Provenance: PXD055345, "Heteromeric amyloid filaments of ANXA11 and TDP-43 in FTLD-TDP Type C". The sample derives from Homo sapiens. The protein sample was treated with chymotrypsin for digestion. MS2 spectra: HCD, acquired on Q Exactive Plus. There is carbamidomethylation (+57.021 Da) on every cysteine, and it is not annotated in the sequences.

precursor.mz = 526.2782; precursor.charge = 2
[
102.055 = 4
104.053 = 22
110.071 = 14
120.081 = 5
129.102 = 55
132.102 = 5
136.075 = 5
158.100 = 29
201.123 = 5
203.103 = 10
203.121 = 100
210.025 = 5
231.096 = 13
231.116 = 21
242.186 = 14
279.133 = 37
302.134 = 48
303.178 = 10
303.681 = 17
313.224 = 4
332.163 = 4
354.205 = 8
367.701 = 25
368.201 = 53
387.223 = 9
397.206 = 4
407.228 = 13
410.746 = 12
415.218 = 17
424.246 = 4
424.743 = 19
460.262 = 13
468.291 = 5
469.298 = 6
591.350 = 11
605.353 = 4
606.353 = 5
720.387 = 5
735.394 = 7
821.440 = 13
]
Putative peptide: MVTEALKPY, probability 99%
Modified residues: none; Precursor mass error: -0.1 ppm; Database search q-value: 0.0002; Organism: Homo sapiens; Neutral mass: 1050.542 Da
Fragment assignments: imm. E 102.055; imm. M 104.053; imm. Y 136.075; a(2) 203.121; b(2) 231.116; y(2) 279.133; TEA internal 302.134; ALK internal 313.224; b(3) 332.163; y(3) 407.228; TEAL internal 415.218; y(5) 591.350; y(6) 720.387; y(7) 821.440